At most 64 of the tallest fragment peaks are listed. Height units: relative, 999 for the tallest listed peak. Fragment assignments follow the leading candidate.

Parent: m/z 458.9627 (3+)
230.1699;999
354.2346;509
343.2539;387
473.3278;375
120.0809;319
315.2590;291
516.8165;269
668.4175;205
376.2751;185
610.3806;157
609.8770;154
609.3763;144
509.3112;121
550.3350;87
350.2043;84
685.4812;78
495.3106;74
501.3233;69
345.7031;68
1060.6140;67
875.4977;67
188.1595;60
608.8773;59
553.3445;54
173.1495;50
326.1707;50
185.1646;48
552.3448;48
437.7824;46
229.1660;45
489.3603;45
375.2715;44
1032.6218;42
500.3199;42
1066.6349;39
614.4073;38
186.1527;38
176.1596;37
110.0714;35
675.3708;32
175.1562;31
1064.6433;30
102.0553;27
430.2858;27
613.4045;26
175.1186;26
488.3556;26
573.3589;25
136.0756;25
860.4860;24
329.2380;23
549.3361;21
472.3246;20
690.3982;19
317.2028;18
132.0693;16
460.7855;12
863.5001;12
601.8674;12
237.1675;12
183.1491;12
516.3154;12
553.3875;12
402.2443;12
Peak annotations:
376.28  y1 +K[TMT6plex]
473.33  y2 +P
237.17  y2^2
685.48  y4 +LV
1032.62  y7 +PLD[Cation:Na]
516.82  y7^2
343.25  b1 +[TMT6plex]-I
553.39  b3 +PL
690.40  b4 +D[Cation:Na]
315.26  a1
230.17  intact tag
Assignment: [TMT6plex]-IPLDLVPK[TMT6plex], carrying a sodium ion in place of a proton (+21.982 Da) at an undetermined site (confidence 90%)

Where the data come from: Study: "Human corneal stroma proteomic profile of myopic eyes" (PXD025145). Derived from Homo sapiens. Conditions of this sample: run type: fraction series; material: corneal stroma tissue (surgical lenticule); clinical group: myopia; tmt channels: low myopia (3 pools) and high myopia (3 pools); fraction: fraction 14. Enzymatic digestion was performed using trypsin. The spectra come from Q Exactive, and fragmentation was by HCD.